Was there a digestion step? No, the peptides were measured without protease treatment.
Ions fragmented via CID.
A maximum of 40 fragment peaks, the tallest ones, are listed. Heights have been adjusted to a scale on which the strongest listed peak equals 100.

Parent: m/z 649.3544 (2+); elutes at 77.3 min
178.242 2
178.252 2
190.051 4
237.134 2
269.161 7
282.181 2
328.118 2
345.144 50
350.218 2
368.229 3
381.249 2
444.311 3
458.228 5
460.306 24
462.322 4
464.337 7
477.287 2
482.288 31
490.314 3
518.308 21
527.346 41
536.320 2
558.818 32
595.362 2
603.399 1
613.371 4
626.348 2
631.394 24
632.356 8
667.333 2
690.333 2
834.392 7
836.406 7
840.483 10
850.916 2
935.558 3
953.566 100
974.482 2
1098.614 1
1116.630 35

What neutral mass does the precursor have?
The calculation (m/z − 1.00728) × 2 returns 1296.694 Da.

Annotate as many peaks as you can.
345.144 -> y2 | 458.228 -> y3 | 974.482 -> y8 | 626.348 -> b6 | 840.483 -> b8 | 953.566 -> b9 | 1116.630 -> b10 | 935.558 -> b9-H2O | 1098.614 -> b10-H2O

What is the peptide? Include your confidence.
1. IPITSNTLIYY [confident]